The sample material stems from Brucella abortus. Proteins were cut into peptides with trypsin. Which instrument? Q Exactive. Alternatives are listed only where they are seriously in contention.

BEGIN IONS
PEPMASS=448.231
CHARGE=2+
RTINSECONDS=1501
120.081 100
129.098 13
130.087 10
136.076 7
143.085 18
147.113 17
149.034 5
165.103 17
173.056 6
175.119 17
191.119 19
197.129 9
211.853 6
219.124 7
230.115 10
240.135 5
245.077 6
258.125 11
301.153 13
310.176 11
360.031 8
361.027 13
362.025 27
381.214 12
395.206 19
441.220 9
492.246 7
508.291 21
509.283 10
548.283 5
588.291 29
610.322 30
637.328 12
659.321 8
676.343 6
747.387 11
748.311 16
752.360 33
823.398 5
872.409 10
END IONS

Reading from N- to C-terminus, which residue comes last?
Lysine, K.

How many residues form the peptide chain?
The peptide is 8 residues long.

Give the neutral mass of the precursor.
It is 894.447 Da, since (m/z − 1.00728) × 2 gives that value.

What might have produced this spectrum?
DGLTQAYK
Reliability: confident, 99%
Also possible: nothing close

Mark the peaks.
130.087 is y1-NH3, 136.076 is immonium Y, 147.113 is y1, 173.056 is b2, 310.176 is y2, 381.214 is y3, 492.246 is y4-NH3, 610.322 is y5
Probable co-eluting peptide: AADELGYR [z=2] - 175.119 is y1, 395.206 is y3, 508.291 is y4, 752.360 is y6, 823.398 is y7